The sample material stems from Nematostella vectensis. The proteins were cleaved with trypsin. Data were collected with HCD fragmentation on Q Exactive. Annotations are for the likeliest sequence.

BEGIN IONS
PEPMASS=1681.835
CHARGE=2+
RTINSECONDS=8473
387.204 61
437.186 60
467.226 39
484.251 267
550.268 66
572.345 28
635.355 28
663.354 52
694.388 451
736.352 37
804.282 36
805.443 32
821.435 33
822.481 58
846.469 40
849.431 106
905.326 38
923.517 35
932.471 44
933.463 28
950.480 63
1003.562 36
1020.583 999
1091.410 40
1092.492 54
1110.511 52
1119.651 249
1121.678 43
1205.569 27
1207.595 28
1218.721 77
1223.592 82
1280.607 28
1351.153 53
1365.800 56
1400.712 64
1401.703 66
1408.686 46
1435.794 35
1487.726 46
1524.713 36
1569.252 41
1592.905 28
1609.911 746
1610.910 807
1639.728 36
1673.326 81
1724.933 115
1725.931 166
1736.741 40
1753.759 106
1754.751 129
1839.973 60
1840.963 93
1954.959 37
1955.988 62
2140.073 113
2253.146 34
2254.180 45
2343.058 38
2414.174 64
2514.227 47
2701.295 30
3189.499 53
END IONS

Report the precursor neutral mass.
M = (m/z − 1.00728) × 2 = 3361.655 Da.

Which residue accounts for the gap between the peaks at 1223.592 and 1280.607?
Observed 57.015, residue mass 57.021, matched to glycine (G).

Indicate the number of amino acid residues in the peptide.
Residues: 28.

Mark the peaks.
387.204 (y3) | 484.251 (y4) | 694.388 (y6) | 822.481 (y7) | 1020.583 (y9) | 1119.651 (y10) | 1218.721 (y11) | 1365.800 (y12) | 1609.911 (y14) | 1724.933 (y15) | 1839.973 (y16) | 2140.073 (y19) | 2253.146 (y20) | 2514.227 (y22) | 550.268 (b4) | 663.354 (b5) | 849.431 (b6) | 950.480 (b7) | 1110.511 (b8) | 1223.592 (b9) | 1280.607 (b10) | 1408.686 (b11) | 1753.759 (b14) | 2343.058 (b19) | 467.226 (y4-NH3) | 1003.562 (y9-NH3) | 932.471 (b7-H2O) | 1092.492 (b8-H2O) | 1205.569 (b9-H2O) | 1736.741 (b14-NH3) | 635.355 (a5) | 821.435 (a6) | 1673.326 (precursor-NH3++) | 437.186 (internal LYC(cam)) | 1610.910 (y14 M+1) | 1725.931 (y15 M+1) | 1754.751 (b14 M+1) | 1840.963 (y16 M+1)

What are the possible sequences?
LLYC(cam)LWTC(cam)LGQDDDPFFVVPTKPLPPDR (confidence 0.99)

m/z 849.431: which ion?
The ion at m/z 849.431 is b6, corresponding to the first 6 residues (LLYCLW), charge 1+.

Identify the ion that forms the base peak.
Identity of m/z 1020.583: y9 - the last 9 residues (PTKPLPPDR), charge 1+.